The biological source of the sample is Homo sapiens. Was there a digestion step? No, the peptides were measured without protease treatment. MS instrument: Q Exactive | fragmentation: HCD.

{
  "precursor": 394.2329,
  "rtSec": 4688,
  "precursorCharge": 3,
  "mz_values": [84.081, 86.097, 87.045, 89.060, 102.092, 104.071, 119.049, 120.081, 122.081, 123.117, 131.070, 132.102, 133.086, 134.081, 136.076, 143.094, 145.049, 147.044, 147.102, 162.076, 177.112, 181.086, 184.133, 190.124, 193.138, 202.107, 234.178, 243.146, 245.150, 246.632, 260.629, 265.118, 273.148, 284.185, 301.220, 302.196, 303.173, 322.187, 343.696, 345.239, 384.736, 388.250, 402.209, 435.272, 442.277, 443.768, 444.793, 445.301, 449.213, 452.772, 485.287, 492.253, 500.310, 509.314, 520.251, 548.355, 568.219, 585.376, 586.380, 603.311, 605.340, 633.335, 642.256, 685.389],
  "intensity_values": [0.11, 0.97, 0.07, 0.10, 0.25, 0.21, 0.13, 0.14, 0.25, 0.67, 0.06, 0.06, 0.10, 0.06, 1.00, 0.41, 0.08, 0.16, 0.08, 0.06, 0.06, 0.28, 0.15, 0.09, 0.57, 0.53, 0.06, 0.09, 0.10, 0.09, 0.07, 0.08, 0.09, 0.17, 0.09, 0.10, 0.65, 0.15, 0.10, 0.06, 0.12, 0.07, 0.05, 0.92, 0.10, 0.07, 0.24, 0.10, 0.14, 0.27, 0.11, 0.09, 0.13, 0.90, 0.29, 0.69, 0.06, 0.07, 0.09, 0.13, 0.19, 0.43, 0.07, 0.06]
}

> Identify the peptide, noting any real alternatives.
  YERAIIFRL | 99%

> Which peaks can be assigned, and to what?
86.097 = immonium L/I, 120.081 = immonium F, 132.102 = y1, 136.076 = immonium Y, 260.629 = b4 2+, 265.118 = a2, 435.272 = y3, 444.793 = y7 2+, 449.213 = b3, 492.253 = a4, 500.310 = y8-H2O 2+, 509.314 = y8 2+, 520.251 = b4, 548.355 = y4, 605.340 = a5, 633.335 = b5

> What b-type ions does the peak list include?
b3, b4 and b5.

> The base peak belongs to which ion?
The ion observed at m/z 136.076 is immonium Y. It represents the immonium ion of tyrosine.

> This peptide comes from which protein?
Stomatin (STOM, P27105), residues 60 to 68.